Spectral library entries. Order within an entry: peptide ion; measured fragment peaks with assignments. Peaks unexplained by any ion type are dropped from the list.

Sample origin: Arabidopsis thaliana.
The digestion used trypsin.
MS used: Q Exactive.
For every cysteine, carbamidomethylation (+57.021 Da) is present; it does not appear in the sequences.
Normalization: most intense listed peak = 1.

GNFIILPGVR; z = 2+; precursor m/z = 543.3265
[86.097,1.00] [imm(L/I)],
[87.056,0.03] [imm(N)],
[120.081,0.89] [imm(F)],
[155.045,0.08] [b2-NH3],
[155.082,0.03] [internal PG],
[172.072,0.63] [b2],
[175.119,0.25] [y1],
[199.180,0.05] [internal II-CO],
[227.177,0.01] [internal II],
[233.165,0.14] [internal FI-CO],
[254.148,0.05] [internal PGV],
[261.159,0.05] [internal FI],
[271.176,0.01] [y5^2+],
[291.146,0.02] [a3],
[319.140,0.33] [b3],
[411.234,0.28] [y4-NH3],
[428.262,0.44] [y4],
[432.221,0.01] [b4],
[524.322,0.03] [y5-NH3],
[541.344,0.31] [y5],
[654.430,0.84] [y6],
[767.512,0.30] [y7],
[914.584,0.03] [y8]
Reliability: firm, 99%